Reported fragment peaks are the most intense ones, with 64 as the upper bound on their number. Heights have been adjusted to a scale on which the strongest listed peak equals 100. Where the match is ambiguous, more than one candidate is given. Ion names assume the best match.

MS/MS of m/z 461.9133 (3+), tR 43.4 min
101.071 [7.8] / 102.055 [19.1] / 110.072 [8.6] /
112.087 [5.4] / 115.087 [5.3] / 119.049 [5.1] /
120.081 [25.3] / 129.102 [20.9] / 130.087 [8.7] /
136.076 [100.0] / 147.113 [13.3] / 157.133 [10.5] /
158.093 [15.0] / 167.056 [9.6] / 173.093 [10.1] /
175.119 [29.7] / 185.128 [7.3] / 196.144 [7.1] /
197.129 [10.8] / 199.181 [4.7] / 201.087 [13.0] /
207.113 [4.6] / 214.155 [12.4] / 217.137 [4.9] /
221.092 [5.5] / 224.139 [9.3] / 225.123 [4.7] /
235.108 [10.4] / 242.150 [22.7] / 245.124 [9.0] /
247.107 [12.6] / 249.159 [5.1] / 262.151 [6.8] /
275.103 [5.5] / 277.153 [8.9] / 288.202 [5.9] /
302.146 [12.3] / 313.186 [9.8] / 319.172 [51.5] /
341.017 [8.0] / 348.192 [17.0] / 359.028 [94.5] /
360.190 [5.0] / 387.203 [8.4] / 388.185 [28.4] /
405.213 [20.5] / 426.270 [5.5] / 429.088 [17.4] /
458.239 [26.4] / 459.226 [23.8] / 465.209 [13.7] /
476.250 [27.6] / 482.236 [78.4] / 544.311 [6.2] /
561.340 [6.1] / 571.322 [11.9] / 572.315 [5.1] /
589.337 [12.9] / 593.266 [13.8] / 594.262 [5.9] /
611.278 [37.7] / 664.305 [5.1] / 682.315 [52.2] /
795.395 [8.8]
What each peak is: 175.12 y1 +R | 262.15 y2 +S | 319.17 y3 +G | 482.24 y4 +Y | 611.28 y5 +E | 682.32 y6 +A | 795.40 y7 +I | 242.15 b2 +QL | 405.21 b3 +Y | 476.25 b4 +A | 589.34 b5 +I | 158.09 y1-NH3 | 245.12 y2-NH3 | 302.15 y3-NH3 | 465.21 y4-NH3 | 593.27 y5-H2O | 664.31 y6-H2O | 224.14 b2-H2O | 225.12 b2-NH3 | 387.20 b3-H2O | 388.19 b3-NH3 | 458.24 b4-H2O | 459.23 b4-NH3 | 571.32 b5-H2O | 101.07 a1 | 214.16 a2 | 561.34 a5 | 157.13 int AI-CO | 173.09 int AE-CO | 185.13 int AI | 201.09 int AE | 207.11 int YA-CO | 221.09 int YG | 235.11 int YA | 249.16 int LY-CO | 277.15 int LY | 348.19 int LYA | 102.06 Imm-E | 112.09 Imm-R-NH3 | 136.08 Imm-Y
Sequences that fit: {"QLYAIIAEYGSR": "99%"}
Precursor mass error: -1.0 ppm
Matched intensity: 72%
Backbone bonds with an ion: 10 of 11
Precursor neutral mass: 1382.718 Da
Residues whose order the peaks leave open: Q1-L2

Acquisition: The specimen is from Homo sapiens. The peptides result from digestion with trypsin. Precursors were fragmented using HCD.